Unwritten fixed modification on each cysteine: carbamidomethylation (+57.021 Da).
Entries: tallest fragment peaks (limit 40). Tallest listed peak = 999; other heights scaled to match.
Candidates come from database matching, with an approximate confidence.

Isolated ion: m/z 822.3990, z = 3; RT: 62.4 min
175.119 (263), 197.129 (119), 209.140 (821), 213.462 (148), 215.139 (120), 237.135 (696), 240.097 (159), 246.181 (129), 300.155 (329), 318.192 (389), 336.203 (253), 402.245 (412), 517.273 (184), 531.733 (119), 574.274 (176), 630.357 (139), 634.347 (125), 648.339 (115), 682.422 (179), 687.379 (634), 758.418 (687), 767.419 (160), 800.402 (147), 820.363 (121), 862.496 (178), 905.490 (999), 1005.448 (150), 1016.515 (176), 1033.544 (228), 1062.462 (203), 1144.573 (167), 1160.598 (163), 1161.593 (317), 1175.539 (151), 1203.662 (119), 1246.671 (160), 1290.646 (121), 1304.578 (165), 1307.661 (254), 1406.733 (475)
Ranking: {"PVDQHQN(+0.98)GQGLEQQFAGLDINR": 0.90}
Modified residues: deamidation on N7; Matched intensity: 53%; Bond coverage: 14 of 21; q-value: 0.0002; Source protein: RNA helicase (DPMN_135998, A0A9D4JDD9); Location: 2-23; Species: Dreissena polymorpha; Observed mass: 2464.175 Da
Identified fragments: 175.119 [y1]; 402.245 [y3]; 517.273 [y4]; 630.357 [y5]; 687.379 [y6]; 758.418 [y7]; 905.490 [y8]; 1033.544 [y9]; 1161.593 [y10]; 1290.646 [y11]; 197.129 [b2]; 820.363 [b7]; 1005.448 [b9]; 1062.462 [b10]; 531.733 [b10++]; 1175.539 [b11]; 1304.578 [b12]; 1016.515 [y9-NH3]; 1144.573 [y10-NH3]; 300.155 [int GLE]

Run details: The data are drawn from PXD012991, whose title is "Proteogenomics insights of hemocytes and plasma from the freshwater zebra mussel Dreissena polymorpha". The origin of the sample is Dreissena polymorpha. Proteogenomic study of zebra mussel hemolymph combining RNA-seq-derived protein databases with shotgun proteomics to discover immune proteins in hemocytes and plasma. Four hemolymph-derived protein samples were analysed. Digested with trypsin. What were the spectra measured on? Q Exactive.